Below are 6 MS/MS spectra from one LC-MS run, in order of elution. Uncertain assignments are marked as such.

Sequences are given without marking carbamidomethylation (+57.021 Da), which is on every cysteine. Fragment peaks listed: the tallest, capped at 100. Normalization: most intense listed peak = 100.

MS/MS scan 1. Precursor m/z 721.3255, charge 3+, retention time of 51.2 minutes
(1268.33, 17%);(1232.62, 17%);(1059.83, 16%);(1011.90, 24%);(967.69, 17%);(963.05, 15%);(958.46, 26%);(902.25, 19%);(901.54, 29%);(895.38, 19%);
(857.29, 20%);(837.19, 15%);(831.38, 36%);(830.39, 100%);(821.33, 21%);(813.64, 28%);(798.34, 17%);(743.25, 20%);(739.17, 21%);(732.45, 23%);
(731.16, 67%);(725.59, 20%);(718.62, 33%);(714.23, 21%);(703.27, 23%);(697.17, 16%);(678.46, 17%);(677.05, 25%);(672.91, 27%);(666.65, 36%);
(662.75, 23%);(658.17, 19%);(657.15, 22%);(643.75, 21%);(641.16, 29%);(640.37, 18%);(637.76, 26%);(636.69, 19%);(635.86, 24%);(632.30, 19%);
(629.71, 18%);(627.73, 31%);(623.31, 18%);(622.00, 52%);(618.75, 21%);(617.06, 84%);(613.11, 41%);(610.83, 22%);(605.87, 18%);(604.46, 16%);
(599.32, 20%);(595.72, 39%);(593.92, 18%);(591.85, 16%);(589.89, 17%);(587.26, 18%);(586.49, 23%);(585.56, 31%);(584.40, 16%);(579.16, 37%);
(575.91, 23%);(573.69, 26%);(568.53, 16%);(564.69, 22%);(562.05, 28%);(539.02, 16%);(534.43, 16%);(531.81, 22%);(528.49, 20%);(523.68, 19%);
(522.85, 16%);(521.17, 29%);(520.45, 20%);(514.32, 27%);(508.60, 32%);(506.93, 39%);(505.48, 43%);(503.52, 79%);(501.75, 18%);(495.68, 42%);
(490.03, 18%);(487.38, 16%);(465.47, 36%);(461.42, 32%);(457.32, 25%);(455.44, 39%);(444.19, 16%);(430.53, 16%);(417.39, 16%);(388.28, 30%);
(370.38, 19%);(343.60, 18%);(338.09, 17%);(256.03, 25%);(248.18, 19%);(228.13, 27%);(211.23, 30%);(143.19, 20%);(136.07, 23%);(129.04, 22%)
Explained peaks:
ion	m/z
y3 +NVR	388.28
y4 +D	503.52
y6 +NN	731.16
y7 +V	830.39
y8 +A	901.54
y11 +DDT	1232.62
y11 2+	617.06
y18 2+	967.69
b2 +LN	228.13
b6	584.40
b9 2+ +DDD	465.47
b10 2+ +D	522.85
b13 2+ +DTA	666.65
y5-H2O	599.32
b12-H2O 2+	622.00
y7 iso1	831.38
Rank 1: LNGGKNDDDDDTAVNNDNVR isolated at M+1 [near certain, 99%]
Mods: none
Calculated monoisotopic mass: 2159.9315 Da
Order not fixed by the main ion series: L1-N2, G3-N6, D11-T12, N18-R20

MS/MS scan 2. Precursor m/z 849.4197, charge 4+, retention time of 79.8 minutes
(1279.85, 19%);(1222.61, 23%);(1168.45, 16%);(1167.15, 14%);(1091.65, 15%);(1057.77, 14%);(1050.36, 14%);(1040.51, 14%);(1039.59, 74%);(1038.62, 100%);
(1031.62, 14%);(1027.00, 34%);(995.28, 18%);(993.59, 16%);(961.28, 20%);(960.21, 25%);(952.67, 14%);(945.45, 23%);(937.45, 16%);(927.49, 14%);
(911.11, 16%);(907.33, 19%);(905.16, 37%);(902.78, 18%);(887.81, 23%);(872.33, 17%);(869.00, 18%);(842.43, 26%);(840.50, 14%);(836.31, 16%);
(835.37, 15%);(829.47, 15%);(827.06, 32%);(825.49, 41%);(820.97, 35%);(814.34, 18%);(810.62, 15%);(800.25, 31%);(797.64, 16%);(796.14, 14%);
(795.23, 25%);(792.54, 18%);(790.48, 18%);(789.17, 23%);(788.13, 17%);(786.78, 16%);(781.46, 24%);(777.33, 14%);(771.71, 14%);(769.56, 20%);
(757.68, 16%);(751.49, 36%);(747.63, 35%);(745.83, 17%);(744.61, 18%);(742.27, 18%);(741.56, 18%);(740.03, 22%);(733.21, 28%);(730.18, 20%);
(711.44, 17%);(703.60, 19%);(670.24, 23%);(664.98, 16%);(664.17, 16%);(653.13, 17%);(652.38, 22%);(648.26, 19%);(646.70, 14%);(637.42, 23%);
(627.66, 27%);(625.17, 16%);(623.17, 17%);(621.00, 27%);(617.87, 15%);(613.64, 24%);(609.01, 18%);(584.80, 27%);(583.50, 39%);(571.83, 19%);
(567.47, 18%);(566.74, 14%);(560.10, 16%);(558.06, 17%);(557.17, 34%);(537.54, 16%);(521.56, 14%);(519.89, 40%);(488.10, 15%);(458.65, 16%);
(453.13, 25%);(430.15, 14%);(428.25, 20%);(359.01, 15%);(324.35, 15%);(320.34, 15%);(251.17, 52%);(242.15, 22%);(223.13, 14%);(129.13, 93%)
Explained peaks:
ion	m/z
y4	428.25
y7 +NAK	741.56
y8 +T	842.43
y10 +PV	1038.62
y10 2+	519.89
y12 +IK	1279.85
b2 +HL	251.17
b4 +SD	453.13
y8-NH3	825.49
b8-H3PO4	945.45
a2	223.13
y10 iso1	1039.59
Rank 1: HLSDNQS[+79.9663]T[+79.9663]KSNTNADEIVIKPVTNAKPVGR isolated at M+1 [long shot, 20%]; HLSDNQS[+79.9663]TKSNT[+79.9663]NADEIVIKPVTNAKPVGR isolated at M+1 [long shot, 20%]; HLSDNQS[+79.9663]TKS[+79.9663]NTNADEIVIKPVTNAKPVGR isolated at M+1 [long shot, 15%]; HLSDNQST[+79.9663]KSNT[+79.9663]NADEIVIKPVTNAKPVGR isolated at M+1 [long shot, 10%]
The site of the modification is ambiguous.

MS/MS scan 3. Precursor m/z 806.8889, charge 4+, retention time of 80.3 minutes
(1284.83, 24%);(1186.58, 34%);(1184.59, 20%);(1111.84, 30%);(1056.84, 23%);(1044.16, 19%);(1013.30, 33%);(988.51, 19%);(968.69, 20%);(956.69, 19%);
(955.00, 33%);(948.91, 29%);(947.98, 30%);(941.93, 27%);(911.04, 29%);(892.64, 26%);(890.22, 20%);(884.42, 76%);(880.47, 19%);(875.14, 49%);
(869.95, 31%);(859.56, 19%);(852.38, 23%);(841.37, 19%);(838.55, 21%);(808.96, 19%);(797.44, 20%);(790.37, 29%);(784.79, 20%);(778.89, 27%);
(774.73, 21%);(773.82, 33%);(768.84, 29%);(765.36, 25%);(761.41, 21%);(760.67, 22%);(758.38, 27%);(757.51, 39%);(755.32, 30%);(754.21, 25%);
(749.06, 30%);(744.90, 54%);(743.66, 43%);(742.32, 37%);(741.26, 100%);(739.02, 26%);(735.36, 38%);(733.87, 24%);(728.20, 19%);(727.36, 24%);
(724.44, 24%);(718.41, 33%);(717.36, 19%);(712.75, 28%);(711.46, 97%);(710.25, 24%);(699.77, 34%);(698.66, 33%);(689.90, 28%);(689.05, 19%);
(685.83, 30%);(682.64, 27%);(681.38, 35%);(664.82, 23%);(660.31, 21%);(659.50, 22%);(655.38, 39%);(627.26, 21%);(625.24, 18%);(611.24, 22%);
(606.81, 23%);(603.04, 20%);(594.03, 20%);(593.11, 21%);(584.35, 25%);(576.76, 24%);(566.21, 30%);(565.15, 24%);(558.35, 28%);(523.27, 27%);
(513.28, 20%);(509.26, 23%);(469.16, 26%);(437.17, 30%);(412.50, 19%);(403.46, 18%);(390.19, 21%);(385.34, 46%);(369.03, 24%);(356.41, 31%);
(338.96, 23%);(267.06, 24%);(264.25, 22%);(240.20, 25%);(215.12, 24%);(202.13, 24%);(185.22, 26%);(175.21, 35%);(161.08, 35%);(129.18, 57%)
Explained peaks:
ion	m/z
y1 +R	175.21
y3 +PI	385.34
y4 +K	513.28
y6 +PT	711.46
y6 2+	356.41
y10	1184.59
y10 2+	593.11
y16 2+	884.42
y17 2+ +K	947.98
b4	390.19
a2	161.08
Rank 1: TSNSDGSSTS[+79.9663]PVEKPITGDVETNEPTKPIR isolated at M+1 [toss-up, 45%]; TSNSDGS[+79.9663]STSPVEKPITGDVETNEPTKPIR isolated at M+1 [long shot, 10%]; TSNSDGSS[+79.9663]TSPVEKPITGDVETNEPTKPIR isolated at M+1 [long shot, 10%]; TSNS[+79.9663]DGSSTSPVEKPITGDVETNEPTKPIR isolated at M+1 [long shot, 5%]
The site of the modification is ambiguous.

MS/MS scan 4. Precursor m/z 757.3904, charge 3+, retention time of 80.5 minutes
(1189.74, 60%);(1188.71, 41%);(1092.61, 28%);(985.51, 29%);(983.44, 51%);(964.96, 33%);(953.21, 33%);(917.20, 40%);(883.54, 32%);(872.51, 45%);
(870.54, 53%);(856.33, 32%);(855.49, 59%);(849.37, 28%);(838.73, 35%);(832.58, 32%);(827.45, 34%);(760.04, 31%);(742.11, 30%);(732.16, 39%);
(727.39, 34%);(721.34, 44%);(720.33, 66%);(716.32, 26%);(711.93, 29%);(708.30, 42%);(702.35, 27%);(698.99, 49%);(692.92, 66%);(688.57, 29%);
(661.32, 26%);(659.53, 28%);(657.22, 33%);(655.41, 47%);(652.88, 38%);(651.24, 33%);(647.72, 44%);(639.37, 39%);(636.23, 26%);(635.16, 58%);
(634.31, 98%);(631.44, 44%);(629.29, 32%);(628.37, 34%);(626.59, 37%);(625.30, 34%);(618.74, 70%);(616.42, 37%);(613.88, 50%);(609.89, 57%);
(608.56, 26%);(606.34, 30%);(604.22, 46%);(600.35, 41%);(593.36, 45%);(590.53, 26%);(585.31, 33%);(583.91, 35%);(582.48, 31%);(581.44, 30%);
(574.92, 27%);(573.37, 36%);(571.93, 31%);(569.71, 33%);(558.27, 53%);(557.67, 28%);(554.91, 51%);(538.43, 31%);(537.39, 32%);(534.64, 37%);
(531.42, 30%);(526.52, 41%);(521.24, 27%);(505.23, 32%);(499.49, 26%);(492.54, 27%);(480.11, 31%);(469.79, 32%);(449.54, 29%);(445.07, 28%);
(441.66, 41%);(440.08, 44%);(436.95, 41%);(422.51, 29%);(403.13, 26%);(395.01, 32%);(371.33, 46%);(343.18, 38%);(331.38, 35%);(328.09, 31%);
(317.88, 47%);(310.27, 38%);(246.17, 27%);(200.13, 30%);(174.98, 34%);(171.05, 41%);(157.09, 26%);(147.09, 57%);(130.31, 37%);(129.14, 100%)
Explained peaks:
ion	m/z
y1 +R	174.98
y3 +PV	371.33
y10	1189.74
y12 2+ +KP	708.30
b5	628.37
b7 +NL	855.49
b8 +K	983.44
b8 2+	492.54
y1-H2O	157.09
y4-NH3	521.24
y5-H3PO4	537.39
a2	200.13
b7 iso1	856.33
Rank 1: NIERDNLKPTENLPPS[+79.9663]PVR isolated at M+1 [very likely, 90%]
Mods: phosphorylation on S16
Calculated monoisotopic mass: 2268.1264 Da
Order not fixed by the main ion series: N1-D5, N6-L7, T10-S16, P17-V18

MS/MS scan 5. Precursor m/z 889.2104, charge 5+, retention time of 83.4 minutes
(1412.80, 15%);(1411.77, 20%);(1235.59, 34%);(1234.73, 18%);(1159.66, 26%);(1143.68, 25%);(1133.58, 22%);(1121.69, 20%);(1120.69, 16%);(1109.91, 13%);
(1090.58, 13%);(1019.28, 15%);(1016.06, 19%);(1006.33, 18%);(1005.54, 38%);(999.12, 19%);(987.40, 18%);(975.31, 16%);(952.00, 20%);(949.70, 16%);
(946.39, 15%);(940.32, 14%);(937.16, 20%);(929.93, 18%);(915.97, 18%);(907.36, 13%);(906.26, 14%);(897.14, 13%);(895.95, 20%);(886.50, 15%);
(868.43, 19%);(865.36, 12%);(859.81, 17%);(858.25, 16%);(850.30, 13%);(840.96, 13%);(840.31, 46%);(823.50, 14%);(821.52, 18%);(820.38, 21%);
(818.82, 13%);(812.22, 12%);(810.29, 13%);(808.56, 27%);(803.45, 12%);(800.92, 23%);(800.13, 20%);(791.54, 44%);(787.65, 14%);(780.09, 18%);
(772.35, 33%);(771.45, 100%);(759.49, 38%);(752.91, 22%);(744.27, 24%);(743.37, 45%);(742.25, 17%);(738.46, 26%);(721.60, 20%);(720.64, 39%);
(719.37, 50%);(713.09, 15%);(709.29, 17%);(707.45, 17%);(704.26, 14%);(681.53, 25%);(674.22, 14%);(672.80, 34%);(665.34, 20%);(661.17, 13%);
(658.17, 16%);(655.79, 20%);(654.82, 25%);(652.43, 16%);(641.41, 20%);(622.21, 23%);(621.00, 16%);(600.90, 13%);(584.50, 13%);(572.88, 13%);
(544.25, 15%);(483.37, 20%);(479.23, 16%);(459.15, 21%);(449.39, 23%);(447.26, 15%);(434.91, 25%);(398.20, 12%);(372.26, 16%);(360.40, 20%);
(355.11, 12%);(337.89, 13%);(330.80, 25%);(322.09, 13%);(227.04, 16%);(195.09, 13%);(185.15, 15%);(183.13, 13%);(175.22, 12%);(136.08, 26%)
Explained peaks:
ion	m/z
y1 +R	175.22
y3 +HF	459.15
y4 +Y	622.21
y5 +P	719.37
y5 2+	360.40
y6 +T	820.38
y8 +GQ	1005.54
y9 +D	1120.69
y10 +N	1234.73
b6	771.45
b7 +P	868.43
b7 2+	434.91
b8 2+ +P	483.37
b10 +PA	1133.58
b12 +YD	1411.77
b21 3+	791.54
y6-NH3	803.45
y2 or b5 2+	322.09
a6 or y20-H2O 3+	743.37
imm Y	136.08
b6 iso1	772.35
b12 iso1	1412.80
Rank 1: YERPPQPPPAYDPNHRPPSSSENS[+79.9663]AAANVNDGQTPYHFR isolated at M+1 [long shot, 30%]; YERPPQPPPAYDPNHRPPS[+79.9663]SSENSAAANVNDGQTPYHFR isolated at M+1 [long shot, 25%]; YERPPQPPPAYDPNHRPPSSS[+79.9663]ENSAAANVNDGQTPYHFR isolated at M+1 [long shot, 20%]; YERPPQPPPAYDPNHRPPSS[+79.9663]SENSAAANVNDGQTPYHFR isolated at M+1 [long shot, 20%]
The site of the modification is ambiguous.

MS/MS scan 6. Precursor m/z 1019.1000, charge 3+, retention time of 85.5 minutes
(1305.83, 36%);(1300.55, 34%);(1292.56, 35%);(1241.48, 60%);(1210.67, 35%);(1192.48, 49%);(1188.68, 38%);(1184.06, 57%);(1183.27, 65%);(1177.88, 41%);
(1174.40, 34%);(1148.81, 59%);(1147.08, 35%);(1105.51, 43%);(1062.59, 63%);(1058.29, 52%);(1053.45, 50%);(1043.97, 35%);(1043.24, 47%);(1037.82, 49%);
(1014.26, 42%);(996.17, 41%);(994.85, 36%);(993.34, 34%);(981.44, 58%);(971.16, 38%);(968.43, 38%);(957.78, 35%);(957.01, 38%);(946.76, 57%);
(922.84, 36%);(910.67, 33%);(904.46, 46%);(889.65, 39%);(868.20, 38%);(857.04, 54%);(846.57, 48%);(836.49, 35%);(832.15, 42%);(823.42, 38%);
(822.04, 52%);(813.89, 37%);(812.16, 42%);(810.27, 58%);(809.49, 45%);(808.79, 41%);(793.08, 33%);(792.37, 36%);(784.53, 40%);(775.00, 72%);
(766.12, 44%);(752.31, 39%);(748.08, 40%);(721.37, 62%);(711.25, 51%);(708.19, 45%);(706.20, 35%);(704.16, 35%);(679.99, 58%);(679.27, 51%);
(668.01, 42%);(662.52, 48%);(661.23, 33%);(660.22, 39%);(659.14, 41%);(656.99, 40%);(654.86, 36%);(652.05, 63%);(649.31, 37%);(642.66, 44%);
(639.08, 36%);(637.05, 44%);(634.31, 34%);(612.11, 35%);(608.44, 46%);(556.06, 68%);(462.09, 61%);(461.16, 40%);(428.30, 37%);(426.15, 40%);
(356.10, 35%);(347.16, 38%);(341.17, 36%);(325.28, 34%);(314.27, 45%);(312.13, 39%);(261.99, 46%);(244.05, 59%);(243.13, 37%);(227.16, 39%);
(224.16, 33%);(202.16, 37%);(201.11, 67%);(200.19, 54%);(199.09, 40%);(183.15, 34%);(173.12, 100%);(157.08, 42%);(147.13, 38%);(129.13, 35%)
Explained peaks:
ion	m/z
y1 +K	147.13
y2 +D	261.99
y4 +SL	462.09
y9	1062.59
y11 +DD	1292.56
b2 +SL	201.11
a2	173.12
Rank 1: SLSSAQSSSSGPSSSS[+79.9663]EEDDSRDIESLDK isolated at M+1 [long shot, 30%]; SLSSAQSSSSGPSSS[+79.9663]SEEDDSRDIESLDK isolated at M+1 [long shot, 15%]; SLSSAQSSSSGPSS[+79.9663]SSEEDDSRDIESLDK isolated at M+1 [long shot, 10%]; SLSSAQSSSSGPS[+79.9663]SSSEEDDSRDIESLDK isolated at M+1 [long shot, 10%]
The site of the modification is ambiguous.

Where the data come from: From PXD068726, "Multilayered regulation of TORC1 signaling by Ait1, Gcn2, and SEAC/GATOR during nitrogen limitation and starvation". Origin (species): Saccharomyces cerevisiae. Proteins were cut into peptides with trypsin. Analysis was carried out on Orbitrap Fusion Lumos. Fragment tolerance: 0.5 m/z.